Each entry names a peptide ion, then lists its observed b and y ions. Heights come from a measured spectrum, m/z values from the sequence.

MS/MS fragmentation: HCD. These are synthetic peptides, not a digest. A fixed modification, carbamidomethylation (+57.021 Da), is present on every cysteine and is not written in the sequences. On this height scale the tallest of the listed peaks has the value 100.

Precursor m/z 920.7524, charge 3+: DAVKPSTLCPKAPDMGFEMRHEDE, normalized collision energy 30
148.060 <5.2>(y(1)) 187.071 <21.8>(b(2)) 286.140 <20.3>(b(3))
634.837 <18.1>(b(12)++) 640.755 <9.8>(y(10)++) 699.367 <4.9>(b(7))
746.795 <18.9>(y(12)++) 782.314 <4.8>(y(13)++) 812.451 <7.9>(b(8))
816.331 <5.2>(y(6)) 894.888 <18.4>(y(15)++) 972.482 <15.9>(b(9))
974.903 <6.3>(y(16)++) 1031.445 <6.1>(y(17)++) 1125.485 <8.4>(y(19)++)
1149.463 <11.0>(y(9)) 1174.011 <100.0>(y(20)++) 1238.059 <9.5>(y(21)++)
1280.503 <10.4>(y(10)) 1492.583 <15.0>(y(12))

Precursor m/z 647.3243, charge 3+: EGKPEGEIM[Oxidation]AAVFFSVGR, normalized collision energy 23
175.119 <2.0>(y(1)) 187.071 <1.3>(b(2)) 232.140 <7.3>(y(2))
315.166 <5.6>(b(3)) 331.209 <8.3>(y(3)) 356.692 <10.3>(y(6)++)
406.227 <5.9>(y(7)++) 418.241 <25.7>(y(4)) 420.709 <1.8>(b(8)++)
441.745 <1.2>(y(8)++) 494.226 <25.8>(b(9)++) 529.745 <40.3>(b(10)++)
550.781 <7.9>(y(10)++) 565.309 <39.3>(y(5)) 607.324 <6.2>(y(11)++)
614.798 <29.3>(b(12)++) 688.332 <9.6>(b(13)++) 712.378 <100.0>(y(6))
727.326 <6.4>(b(7)) 761.866 <2.0>(b(14)++) 805.382 <1.8>(b(15)++)
811.446 <63.2>(y(7)) 840.410 <14.1>(b(8)) 882.483 <20.8>(y(8))
953.520 <23.0>(y(9)) 987.445 <6.4>(b(9)) 1058.482 <4.7>(b(10))
1100.556 <2.2>(y(10)) 1129.519 <11.7>(b(11)) 1228.588 <9.6>(b(12))

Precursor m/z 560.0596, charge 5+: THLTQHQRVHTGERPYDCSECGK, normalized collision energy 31
147.113 <14.1>(y(1)) 204.134 <20.1>(y(2)) 239.114 <100.0>(b(2))
352.198 <18.4>(b(3)) 364.165 <29.8>(y(3)) 413.555 <18.3>(b(10)+++)
447.237 <7.2>(b(11)+++) 493.208 <15.4>(y(4)) 520.214 <10.5>(y(13)+++)
580.240 <17.9>(y(5)) 619.829 <13.1>(b(10)++) 650.956 <8.7>(y(16)+++)
686.340 <11.7>(b(17)+++) 693.643 <47.6>(y(17)+++) 729.293 <44.7>(y(12)++)
739.329 <34.1>(y(18)+++) 740.270 <23.1>(y(6)) 779.817 <22.1>(y(13)++)
782.015 <11.8>(y(19)+++) 811.709 <10.8>(b(20)+++) 815.698 <8.9>(y(20)+++)

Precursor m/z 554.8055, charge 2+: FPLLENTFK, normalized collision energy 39
147.113 <22.2>(y(1)) 245.128 <26.9>(b(2)) 294.181 <26.6>(y(2))
358.213 <7.5>(b(3)) 395.229 <20.9>(y(3)) 432.745 <0.8>(y(7)++)
471.297 <2.5>(b(4)) 481.271 <23.1>(y(8)++) 509.272 <33.9>(y(4))
600.339 <1.8>(b(5)) 638.314 <40.2>(y(5)) 714.382 <0.8>(b(6))
751.398 <100.0>(y(6)) 815.430 <2.3>(b(7)) 864.483 <77.8>(y(7))
961.535 <15.3>(y(8))

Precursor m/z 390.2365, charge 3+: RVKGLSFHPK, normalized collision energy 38
147.113 <61.9>(y(1)) 221.150 <13.9>(b(4)++) 244.166 <100.0>(y(2))
256.177 <27.3>(b(2)) 381.224 <17.3>(y(3)) 384.272 <26.1>(b(3))
441.293 <31.8>(b(4)) 528.293 <5.2>(y(4)) 554.377 <5.9>(b(5))
615.325 <23.3>(y(5)) 641.409 <9.1>(b(6)) 728.409 <5.2>(y(6))
785.430 <3.0>(y(7)) 788.478 <13.5>(b(7))